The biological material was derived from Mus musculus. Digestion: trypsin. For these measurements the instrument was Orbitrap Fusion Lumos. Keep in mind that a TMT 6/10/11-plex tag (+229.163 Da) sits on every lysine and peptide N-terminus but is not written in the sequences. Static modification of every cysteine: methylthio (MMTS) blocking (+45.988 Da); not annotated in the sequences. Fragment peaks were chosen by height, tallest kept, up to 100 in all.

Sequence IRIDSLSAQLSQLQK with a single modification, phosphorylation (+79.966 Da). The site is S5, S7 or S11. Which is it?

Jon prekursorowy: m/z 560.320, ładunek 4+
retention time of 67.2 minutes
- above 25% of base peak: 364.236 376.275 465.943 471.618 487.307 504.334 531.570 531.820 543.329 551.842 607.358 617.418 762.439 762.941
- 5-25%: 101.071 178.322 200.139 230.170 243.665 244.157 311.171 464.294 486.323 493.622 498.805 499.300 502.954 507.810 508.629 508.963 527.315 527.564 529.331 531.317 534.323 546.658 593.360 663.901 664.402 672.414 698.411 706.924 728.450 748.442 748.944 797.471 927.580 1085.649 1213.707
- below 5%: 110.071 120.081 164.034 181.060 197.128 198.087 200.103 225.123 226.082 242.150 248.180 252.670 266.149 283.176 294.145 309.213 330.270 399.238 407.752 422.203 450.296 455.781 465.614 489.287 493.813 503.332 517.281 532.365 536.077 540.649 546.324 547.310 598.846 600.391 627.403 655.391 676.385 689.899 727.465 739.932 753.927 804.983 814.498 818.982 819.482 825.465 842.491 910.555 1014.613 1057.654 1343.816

The site turns out to be S11: IRIDSLSAQLS[Phospho]QLQK. Compatible with b7^2 at 507.810, b8^2 at 543.329 and b8 at 1085.649: S11. Not compatible: S7. b7^2 at 507.810, b8^2 at 543.329 and b8 at 1085.649 can be matched with the modification on S11, but not with it on S5.

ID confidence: confident
What each peak is: 101.071: imm. Q; 200.103: AQ internal; 230.170: whole tag; 242.150: QL internal; 244.157: y2-17^2; 252.670: y2^2; 309.213: y3^2; 364.236: b4^2; 376.275: y1; 399.238: b5-17^2; 407.752: b5^2; 455.781: b6-17^2; 464.294: b6^2; 486.323: y2-18; 487.307: y2-17; 498.805: b7-18^2; 499.300: b7-17^2; 504.334: y2; 507.810: b7^2; 534.323: b8-18^2; 543.329: b8^2; 598.846: b9-17^2; 600.391: y3-17; 607.358: b9^2; 617.418: y3; 655.391: b10-17^2; 663.901: b10^2; 664.402: b10^2 iso1; 698.411: b11-98^2; 727.465: b4; 728.450: y4-17; 762.439: b12-98^2; 762.941: b12-98^2 iso1; 797.471: b5-17; 814.498: b5; 818.982: b13-98^2; 819.482: b13-98^2 iso1; 910.555: b6-17; 927.580: b6; 1014.613: b7; 1057.654: a8; 1085.649: b8; 1213.707: b9